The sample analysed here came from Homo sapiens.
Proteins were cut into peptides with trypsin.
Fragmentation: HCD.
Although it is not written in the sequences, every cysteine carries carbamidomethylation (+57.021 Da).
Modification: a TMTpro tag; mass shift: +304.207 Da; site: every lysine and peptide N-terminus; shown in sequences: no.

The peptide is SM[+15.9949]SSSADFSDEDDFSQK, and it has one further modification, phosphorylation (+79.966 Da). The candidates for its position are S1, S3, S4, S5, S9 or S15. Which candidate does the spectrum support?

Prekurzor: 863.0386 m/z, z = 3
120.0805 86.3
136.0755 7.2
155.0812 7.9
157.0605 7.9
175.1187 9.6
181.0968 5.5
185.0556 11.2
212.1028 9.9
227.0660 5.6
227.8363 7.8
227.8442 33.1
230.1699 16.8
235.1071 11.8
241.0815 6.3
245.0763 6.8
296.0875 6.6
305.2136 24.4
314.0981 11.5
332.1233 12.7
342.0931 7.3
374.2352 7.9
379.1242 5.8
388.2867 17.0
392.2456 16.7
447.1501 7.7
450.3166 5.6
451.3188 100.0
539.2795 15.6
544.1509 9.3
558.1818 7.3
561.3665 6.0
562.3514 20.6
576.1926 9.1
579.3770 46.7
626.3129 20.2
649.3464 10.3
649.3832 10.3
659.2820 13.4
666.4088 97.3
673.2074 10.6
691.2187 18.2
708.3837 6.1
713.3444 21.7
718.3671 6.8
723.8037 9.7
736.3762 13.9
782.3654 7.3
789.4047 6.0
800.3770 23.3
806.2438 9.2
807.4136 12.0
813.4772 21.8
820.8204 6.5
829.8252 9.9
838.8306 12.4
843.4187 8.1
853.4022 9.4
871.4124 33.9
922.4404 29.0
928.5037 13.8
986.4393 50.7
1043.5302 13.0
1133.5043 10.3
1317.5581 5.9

The modification sits at S9, so the peptide is SM[+15.9949]SSSADFS[+79.9663]DEDDFSQK. b5 at 800.3770, b6 at 871.4124 and b7 at 986.4393: consistent with S9, not with S5. Take b5 at 800.3770, b6 at 871.4124 and b7 at 986.4393: this evidence fits S9 and not S4. The modification must be on S9, not on S3, to fit b5 at 800.3770, b6 at 871.4124 and b7 at 986.4393.

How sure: almost certain, 99%
Peak labels:
451.3188: y1
579.3770: y2
666.4088: y3
813.4772: y4
928.5037: y5
1043.5302: y6
392.2456: b1
539.2795: b2
626.3129: b3
713.3444: b4
800.3770: b5
871.4124: b6
986.4393: b7
1133.5043: b8
561.3665: y2-H2O
562.3514: y2-NH3
649.3832: y3-NH3
649.3464: b4-CH4SO
736.3762: b5-CH4SO
782.3654: b5-H2O
807.4136: b6-CH4SO
853.4022: b6-H2O
922.4404: b7-CH4SO
1317.5581: b10-H3PO4
843.4187: a6
227.0660: int(DE-H2O)
235.1071: int(FS)
245.0763: int(DE)
120.0805: immonium F
305.2136: intact tag